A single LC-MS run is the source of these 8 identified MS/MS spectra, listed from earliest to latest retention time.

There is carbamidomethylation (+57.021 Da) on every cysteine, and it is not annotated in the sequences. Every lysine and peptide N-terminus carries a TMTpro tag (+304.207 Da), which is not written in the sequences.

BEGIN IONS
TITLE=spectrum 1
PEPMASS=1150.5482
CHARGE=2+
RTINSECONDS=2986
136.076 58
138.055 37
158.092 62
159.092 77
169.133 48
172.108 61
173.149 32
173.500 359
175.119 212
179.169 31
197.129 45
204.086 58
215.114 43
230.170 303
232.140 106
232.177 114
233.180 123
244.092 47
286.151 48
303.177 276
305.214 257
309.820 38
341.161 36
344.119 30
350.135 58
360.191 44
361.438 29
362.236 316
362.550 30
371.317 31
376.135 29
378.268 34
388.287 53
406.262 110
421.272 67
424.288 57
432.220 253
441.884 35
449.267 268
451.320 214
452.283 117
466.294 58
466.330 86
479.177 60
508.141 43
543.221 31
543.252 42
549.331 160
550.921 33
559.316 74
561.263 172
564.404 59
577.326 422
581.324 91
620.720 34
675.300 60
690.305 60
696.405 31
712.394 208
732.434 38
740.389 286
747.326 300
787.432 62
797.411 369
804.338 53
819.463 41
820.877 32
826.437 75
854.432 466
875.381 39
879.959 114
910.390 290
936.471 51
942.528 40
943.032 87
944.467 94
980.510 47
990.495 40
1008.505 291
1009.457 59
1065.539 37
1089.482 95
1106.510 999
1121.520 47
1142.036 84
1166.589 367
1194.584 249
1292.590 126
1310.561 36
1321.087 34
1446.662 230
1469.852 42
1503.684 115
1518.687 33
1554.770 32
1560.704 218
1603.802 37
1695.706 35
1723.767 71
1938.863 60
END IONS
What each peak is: {"y1 +R": 175.119, "y2 +G": 232.140, "y3 +A": 303.177, "y4 +E": 432.220, "y5 +E": 561.263, "y6 +E": 690.305, "y7 +G": 747.326, "y8 +Y": 910.390, "y9 +V": 1009.457, "y10 +P": 1106.510, "y11 +W": 1292.590, "y13 +PG": 1446.662, "y14 +G": 1503.684, "y15 +G": 1560.704, "y16 +Y": 1723.767, "y18 +SQ": 1938.863, "b1 +G": 362.236, "b2 +S": 449.267, "b3 +Q": 577.326, "b4 +Y": 740.389, "b5 +G": 797.411, "b6 +G": 854.432, "b8 +PG": 1008.505, "b9 +W": 1194.584, "y1-17": 158.092, "y2-17": 215.114, "y3-17": 286.151, "y5-18": 543.252, "y10-17": 1089.482, "b3-18": 559.316, "b8-18": 990.495, "a2": 421.272, "a3": 549.331, "a4": 712.394, "a6": 826.437, "a8": 980.510, "a9": 1166.589, "prec-17^2+": 1142.036, "internal PV-28": 169.133, "internal PV": 197.129, "internal PGW": 341.161, "internal YGE": 350.135, "internal PVY": 360.191, "internal YGEE": 479.177, "internal PVYGEE": 675.300, "imm. Y": 136.076, "imm. W": 159.092, "intact tag": 305.214}
Proposed peptide: GSQYGGPGWPVYGEEEAGR
Posterior probability: 0.99
Runners-up: n/a

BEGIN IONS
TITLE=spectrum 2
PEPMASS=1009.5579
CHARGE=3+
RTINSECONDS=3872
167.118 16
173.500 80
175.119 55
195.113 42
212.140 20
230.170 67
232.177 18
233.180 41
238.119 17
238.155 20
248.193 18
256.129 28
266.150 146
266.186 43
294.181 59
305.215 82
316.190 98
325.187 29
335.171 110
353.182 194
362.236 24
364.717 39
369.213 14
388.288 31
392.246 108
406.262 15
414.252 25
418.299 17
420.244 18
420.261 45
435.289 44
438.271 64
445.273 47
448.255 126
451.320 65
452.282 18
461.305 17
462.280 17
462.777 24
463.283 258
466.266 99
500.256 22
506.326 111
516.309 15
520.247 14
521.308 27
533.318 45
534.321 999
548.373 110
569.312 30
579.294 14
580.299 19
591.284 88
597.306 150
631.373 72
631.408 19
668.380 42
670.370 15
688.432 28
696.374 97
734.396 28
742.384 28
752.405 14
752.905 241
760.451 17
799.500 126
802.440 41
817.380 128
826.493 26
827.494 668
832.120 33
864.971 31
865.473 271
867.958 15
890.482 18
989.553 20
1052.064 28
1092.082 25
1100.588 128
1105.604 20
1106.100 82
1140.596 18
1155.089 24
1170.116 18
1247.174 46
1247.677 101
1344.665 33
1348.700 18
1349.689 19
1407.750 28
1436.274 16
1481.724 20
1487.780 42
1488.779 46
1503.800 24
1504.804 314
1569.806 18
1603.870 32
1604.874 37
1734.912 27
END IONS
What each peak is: {"y1 +R": 175.119, "y5": 520.247, "y6 +A": 591.284, "y8 +PE": 817.380, "y11 +GTK": 1407.750, "y12 +P": 1504.804, "y12^2+": 752.905, "y13 +V": 1603.870, "y13^2+": 802.440, "y14 +M": 1734.912, "y14^2+": 867.958, "y18^2+": 1052.064, "y19^2+ +P": 1100.588, "y22^2+ +PPV": 1247.174, "b1 +S": 392.246, "b2 +A": 463.283, "b3 +A": 534.321, "b4 +P": 631.373, "b6 +PV": 827.494, "y12-17": 1487.780, "y19-17^2+": 1092.082, "b2-18": 445.273, "b3-18": 516.309, "a2": 435.289, "a3": 506.326, "a6": 799.500, "internal PP-28": 167.118, "internal PP": 195.113, "internal PAS-18": 238.119, "internal PAS": 256.129, "internal APP": 266.150, "internal PPV": 294.181, "internal PPAS": 353.182, "internal PASL": 369.213, "internal PPASL": 466.266, "internal PASLM": 500.256, "internal PPASLM": 597.306, "internal TKP": 631.408, "internal PGTK": 688.432, "internal TKPE": 760.451, "intact tag": 305.215, "y22^2+ isotope": 1247.677, "y12-17 isotope": 1488.779, "y13 isotope": 1604.874}
Proposed peptide: SAAPPVPPASLMVPGTKPEAGSNSR
Posterior probability: 0.99
Runners-up: n/a

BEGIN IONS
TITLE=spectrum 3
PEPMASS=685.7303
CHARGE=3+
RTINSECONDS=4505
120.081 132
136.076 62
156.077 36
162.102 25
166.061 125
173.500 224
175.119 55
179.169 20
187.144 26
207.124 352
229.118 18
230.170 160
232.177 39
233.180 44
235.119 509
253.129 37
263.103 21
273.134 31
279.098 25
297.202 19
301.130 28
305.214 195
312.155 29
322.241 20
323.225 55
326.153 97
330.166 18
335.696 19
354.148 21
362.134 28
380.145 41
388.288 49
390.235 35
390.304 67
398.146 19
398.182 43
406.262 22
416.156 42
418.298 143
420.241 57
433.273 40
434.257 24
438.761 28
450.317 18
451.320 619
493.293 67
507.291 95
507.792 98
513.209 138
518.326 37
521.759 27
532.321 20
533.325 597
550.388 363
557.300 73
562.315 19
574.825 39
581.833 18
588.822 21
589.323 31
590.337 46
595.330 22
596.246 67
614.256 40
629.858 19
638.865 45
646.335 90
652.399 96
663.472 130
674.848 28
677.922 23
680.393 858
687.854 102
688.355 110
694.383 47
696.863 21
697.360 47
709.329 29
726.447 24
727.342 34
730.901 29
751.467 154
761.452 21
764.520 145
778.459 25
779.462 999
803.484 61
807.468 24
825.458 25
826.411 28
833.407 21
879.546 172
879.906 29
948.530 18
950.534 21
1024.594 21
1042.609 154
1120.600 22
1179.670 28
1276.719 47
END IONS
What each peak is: {"y1 +K": 451.320, "y2 +V": 550.388, "y3 +L": 663.472, "y4 +T": 764.520, "y5 +D": 879.546, "y6 +Y": 1042.609, "y7 +H": 1179.670, "y7^2+": 590.337, "y8 +P": 1276.719, "y8^2+": 638.865, "b1 +I": 418.298, "b2 +D": 533.325, "b3 +F": 680.393, "b4 +V": 779.462, "b6^2+ +PH": 507.291, "b7^2+ +Y": 588.822, "b8^2+ +D": 646.335, "b9^2+ +T": 696.863, "y6-18": 1024.594, "y8-18^2+": 629.858, "b4-18": 761.452, "b9-18^2+": 687.854, "a1": 390.304, "a3": 652.399, "a4": 751.467, "internal PH-28": 207.124, "internal PH": 235.119, "internal DF": 263.103, "internal HY-28": 273.134, "internal YD": 279.098, "internal HY": 301.130, "internal DTL-18": 312.155, "internal DTL": 330.166, "internal YDT-18": 362.134, "internal YDT": 380.145, "internal PHY": 398.182, "internal HYD": 416.156, "internal PHYD": 513.209, "internal PHYDT": 614.256, "internal PHYDTL": 727.342, "imm. F": 120.081, "imm. Y": 136.076, "intact tag": 305.214, "b6^2+ isotope": 507.792, "b9-18^2+ isotope": 688.355}
Proposed peptide: IDFVPHYDTLVK
Posterior probability: 0.99
Runners-up: n/a

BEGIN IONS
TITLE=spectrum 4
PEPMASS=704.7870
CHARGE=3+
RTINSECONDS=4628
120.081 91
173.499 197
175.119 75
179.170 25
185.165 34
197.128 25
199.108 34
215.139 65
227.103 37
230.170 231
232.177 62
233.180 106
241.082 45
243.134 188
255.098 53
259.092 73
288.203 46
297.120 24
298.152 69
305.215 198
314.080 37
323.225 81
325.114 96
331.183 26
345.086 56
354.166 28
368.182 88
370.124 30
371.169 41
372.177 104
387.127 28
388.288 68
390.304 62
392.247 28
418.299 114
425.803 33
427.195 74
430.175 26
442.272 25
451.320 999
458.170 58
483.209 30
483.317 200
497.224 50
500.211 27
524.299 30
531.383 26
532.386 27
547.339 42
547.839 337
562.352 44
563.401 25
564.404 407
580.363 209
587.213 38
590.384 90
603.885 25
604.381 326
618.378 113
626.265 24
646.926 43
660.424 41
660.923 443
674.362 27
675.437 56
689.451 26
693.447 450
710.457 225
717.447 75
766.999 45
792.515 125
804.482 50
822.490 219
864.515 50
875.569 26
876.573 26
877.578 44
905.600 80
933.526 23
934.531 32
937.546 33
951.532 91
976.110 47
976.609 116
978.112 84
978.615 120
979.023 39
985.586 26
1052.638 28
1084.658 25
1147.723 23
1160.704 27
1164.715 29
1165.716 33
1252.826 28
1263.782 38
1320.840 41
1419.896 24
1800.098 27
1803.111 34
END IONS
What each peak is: {"y1 +K": 451.320, "y2 +E": 580.363, "y3 +I": 693.447, "y4 +V": 792.515, "y5 +L": 905.600, "y7 +EI": 1147.723, "b1 +L": 418.299, "b2^2+ +K": 425.803, "b3^2+ +D": 483.317, "b4^2+ +E": 547.839, "b5^2+ +I": 604.381, "b6 +L": 1320.840, "b6^2+": 660.923, "b7 +V": 1419.896, "b7^2+": 710.457, "b8^2+ +I": 766.999, "y2-18": 562.352, "y3-18": 675.437, "a1": 390.304, "internal EI-28": 215.139, "internal EI": 243.134, "intact tag": 305.215}
Proposed peptide: LKDEILVIEK
Posterior probability: 0.99
Runners-up: n/a

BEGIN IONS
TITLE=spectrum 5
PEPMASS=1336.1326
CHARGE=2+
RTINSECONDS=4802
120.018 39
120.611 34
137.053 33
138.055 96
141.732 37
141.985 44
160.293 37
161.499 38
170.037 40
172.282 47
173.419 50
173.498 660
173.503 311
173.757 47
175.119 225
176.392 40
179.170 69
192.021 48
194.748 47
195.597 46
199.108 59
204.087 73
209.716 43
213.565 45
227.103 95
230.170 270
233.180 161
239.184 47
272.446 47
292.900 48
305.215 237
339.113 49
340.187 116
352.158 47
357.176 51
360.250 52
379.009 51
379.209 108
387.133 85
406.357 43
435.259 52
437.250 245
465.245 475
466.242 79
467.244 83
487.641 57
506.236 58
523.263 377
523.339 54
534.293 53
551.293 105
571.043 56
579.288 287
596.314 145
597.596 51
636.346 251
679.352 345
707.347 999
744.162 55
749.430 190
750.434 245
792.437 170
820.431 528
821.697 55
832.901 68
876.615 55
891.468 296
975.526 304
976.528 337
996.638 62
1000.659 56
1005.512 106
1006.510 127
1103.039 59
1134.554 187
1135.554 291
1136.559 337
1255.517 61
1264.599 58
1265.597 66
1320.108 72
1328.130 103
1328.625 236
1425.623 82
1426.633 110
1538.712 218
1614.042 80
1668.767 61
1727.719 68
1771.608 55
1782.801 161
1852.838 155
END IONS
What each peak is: {"y1 +R": 175.119, "y3 +GF": 379.209, "y4 +S": 466.242, "y5 +G": 523.263, "y6 +L": 636.346, "y7 +L": 749.430, "y9 +PE": 975.526, "y10 +C": 1135.554, "y11 +E": 1264.599, "b1 +C": 465.245, "b2 +N": 579.288, "b3 +Q": 707.347, "b4 +I": 820.431, "b5 +A": 891.468, "b6 +N": 1005.512, "b7 +E": 1134.554, "y5-17": 506.236, "a1": 437.250, "a2": 551.293, "a3": 679.352, "a4": 792.437, "internal PE-28": 199.108, "internal PE": 227.103, "internal PEL": 340.187, "internal NEL": 357.176, "internal ECP": 387.133, "intact tag": 305.215, "y9 isotope": 976.528, "b6 isotope": 1006.510, "y10 isotope": 1136.559, "y11 isotope": 1265.597}
Proposed peptide: CNQIANELCECPELLGSGFR
Posterior probability: 0.99
Runners-up: n/a

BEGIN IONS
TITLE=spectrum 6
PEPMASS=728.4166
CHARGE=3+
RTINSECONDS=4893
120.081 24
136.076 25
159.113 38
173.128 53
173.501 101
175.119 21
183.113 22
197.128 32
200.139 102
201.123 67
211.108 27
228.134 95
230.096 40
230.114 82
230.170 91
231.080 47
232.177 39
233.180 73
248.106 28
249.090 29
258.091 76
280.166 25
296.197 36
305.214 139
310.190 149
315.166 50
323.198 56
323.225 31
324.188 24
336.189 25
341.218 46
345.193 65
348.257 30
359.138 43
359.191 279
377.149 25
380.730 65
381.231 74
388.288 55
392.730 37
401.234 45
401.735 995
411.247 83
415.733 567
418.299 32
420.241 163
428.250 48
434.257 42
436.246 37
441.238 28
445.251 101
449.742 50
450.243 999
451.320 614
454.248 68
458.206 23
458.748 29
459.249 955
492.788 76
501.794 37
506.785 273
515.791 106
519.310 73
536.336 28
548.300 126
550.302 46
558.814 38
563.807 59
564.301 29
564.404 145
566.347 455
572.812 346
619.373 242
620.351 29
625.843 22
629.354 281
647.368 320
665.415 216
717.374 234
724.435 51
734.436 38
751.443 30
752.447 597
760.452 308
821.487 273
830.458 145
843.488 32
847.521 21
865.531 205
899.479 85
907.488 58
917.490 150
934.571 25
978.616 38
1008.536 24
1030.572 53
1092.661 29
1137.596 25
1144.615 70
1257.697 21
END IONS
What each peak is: {"y1 +K": 451.320, "y2 +I": 564.404, "y3 +C": 724.435, "y4 +P": 821.487, "y4^2+": 411.247, "y5 +L": 934.571, "b1 +E": 434.257, "b2 +N": 548.300, "b3 +V": 647.368, "b4 +I": 760.452, "b5 +M[+15.9949]": 907.488, "b6 +T": 1008.536, "b3-18": 629.354, "b5-64": 843.488, "a3": 619.373, "internal M[+15.9949]TQ-18": 359.138, "internal M[+15.9949]TQ": 377.149, "intact tag": 305.214}
Proposed peptide: ENVIM[+15.9949]TQILPCIK
Posterior probability: 0.99
Runners-up: n/a

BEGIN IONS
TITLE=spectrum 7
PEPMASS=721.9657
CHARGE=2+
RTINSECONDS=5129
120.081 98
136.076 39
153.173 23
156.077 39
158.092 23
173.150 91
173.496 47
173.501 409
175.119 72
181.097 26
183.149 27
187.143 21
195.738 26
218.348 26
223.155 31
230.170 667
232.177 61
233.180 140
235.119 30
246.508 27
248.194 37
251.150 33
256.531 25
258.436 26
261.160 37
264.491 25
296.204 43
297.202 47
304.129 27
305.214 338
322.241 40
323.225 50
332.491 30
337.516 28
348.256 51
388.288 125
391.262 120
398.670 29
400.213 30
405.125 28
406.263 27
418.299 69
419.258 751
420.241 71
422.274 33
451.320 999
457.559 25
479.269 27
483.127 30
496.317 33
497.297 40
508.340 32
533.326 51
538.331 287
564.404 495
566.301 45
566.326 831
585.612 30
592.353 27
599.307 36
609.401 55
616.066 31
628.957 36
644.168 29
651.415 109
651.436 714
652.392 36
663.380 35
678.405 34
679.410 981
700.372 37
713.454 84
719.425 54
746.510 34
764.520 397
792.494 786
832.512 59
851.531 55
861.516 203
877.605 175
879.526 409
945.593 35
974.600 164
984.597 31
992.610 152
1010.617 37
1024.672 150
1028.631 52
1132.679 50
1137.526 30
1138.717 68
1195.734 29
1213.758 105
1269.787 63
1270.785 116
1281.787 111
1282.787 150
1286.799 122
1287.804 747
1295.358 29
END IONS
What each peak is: {"y1 +K": 451.320, "y2 +L": 564.404, "y3 +S": 651.436, "y4 +L": 764.520, "y5 +L": 877.605, "y6 +F": 1024.672, "b1 +N": 419.258, "b2 +F": 566.326, "b3 +L": 679.410, "b4 +L": 792.494, "b5 +S": 879.526, "b6 +L": 992.610, "y4-18": 746.510, "b5-18": 861.516, "b6-18": 974.600, "a1": 391.262, "a2": 538.331, "a3": 651.415, "a5": 851.531, "prec-17^2+": 713.454, "internal FL": 261.160, "imm. F": 120.081, "intact tag": 305.214}
Proposed peptide: NFLLSLK
Posterior probability: 0.98
Runners-up: n/a

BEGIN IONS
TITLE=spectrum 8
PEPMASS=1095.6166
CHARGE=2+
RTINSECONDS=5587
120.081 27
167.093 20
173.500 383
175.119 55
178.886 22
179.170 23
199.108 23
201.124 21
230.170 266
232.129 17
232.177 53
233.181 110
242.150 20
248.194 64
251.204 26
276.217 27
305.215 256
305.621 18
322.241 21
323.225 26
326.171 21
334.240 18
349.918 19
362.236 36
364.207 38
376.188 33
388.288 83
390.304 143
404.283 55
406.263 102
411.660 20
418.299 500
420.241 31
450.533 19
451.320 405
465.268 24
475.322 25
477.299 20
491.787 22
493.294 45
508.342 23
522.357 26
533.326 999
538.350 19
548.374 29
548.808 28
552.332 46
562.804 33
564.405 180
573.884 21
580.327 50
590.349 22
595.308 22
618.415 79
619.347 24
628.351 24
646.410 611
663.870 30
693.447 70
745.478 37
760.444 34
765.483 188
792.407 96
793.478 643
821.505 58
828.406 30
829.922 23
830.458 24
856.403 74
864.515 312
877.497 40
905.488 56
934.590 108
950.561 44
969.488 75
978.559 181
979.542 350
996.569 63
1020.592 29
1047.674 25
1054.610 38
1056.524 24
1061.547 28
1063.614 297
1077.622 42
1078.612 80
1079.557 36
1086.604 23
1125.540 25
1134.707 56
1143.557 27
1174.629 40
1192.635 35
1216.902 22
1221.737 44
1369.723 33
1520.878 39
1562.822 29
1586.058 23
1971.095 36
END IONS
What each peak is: {"y1 +K": 451.320, "y2 +L": 564.405, "y3 +E": 693.447, "y4 +Q": 821.505, "y5 +L": 934.590, "y6 +I": 1047.674, "y7 +S": 1134.707, "y8 +S": 1221.737, "b1 +T": 406.263, "b2 +S": 493.294, "b3 +S": 580.327, "b5 +M[+15.9949]E": 856.403, "b6 +I": 969.488, "b7 +S": 1056.524, "b8 +S": 1143.557, "b10 +IL": 1369.723, "b5-64": 792.407, "b6-64": 905.488, "b8-64": 1079.557, "b8-18": 1125.540, "b9-64": 1192.635, "b12-64": 1562.822, "a3": 552.332, "a5": 828.406, "prec-64^2+": 1063.614, "prec-18^2+": 1086.604, "intact tag": 305.215}
Proposed peptide: TSSM[+15.9949]EISSILQELK
Posterior probability: 0.99
Runners-up: n/a

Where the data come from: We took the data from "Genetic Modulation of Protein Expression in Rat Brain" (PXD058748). The sample was taken from Rattus norvegicus. Sample conditions: material: whole brain. The sample was digested using trypsin. Precursors were fragmented using HCD; instrument: Orbitrap Fusion.